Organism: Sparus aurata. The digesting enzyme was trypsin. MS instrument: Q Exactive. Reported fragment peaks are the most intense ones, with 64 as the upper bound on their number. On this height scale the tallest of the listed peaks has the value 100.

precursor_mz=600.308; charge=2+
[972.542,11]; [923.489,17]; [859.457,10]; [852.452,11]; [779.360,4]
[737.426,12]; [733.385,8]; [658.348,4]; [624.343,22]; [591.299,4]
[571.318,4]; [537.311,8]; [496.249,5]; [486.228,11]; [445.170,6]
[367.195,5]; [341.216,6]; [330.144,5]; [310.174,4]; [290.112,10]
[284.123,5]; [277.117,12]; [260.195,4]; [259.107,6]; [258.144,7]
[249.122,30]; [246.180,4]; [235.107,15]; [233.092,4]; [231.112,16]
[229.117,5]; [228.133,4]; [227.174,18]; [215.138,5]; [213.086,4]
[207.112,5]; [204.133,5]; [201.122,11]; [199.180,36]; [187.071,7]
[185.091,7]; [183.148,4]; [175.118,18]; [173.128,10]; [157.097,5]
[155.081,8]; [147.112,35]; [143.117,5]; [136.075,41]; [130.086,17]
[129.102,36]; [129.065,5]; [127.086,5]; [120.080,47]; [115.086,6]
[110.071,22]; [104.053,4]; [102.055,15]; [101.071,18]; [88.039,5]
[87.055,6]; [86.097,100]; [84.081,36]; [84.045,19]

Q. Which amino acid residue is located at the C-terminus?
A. Lysine, i.e. K.

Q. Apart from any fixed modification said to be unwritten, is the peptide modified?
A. No, there is none to report.

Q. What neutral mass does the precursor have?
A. First m/z − 1.00728, then × 2: 1198.601 Da.

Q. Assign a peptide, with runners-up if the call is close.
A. EFADLSAYRK (prob. 99%)

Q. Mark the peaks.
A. imm(E-H2O) = 84.045, imm(K-NH3) = 84.081, imm(L/I) = 86.097, imm(D) = 88.039, a1 = 102.055, imm(F) = 120.080, y1-H2O = 129.102, y1-NH3 = 130.086, imm(Y) = 136.075, y1 = 147.112, int(LS-CO) = 173.128, int(AD) = 187.071, int(LS) = 201.122, int(AY-CO) = 207.112, int(DL) = 229.117, int(AY) = 235.107, a2 = 249.122, b2-H2O = 259.107, b2 = 277.117, b3-H2O = 330.144, b4-H2O = 445.170, y4 = 537.311, parent-H2O++ = 591.299, y5 = 624.343, y6 = 737.426, y7 = 852.452, y8 = 923.489

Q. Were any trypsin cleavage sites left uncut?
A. Yes, 1: after R9.

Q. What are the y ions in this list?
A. y1, y4, y5, y6, y7 and y8.

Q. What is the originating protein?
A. LSM14A mRNA processing body assembly factor a (LSM14A, A0A671TGE9), residues 488 to 497.

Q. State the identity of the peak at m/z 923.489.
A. Assignment for m/z 923.489: y8, i.e. the last 8 residues (ADLSAYRK), charge 1+.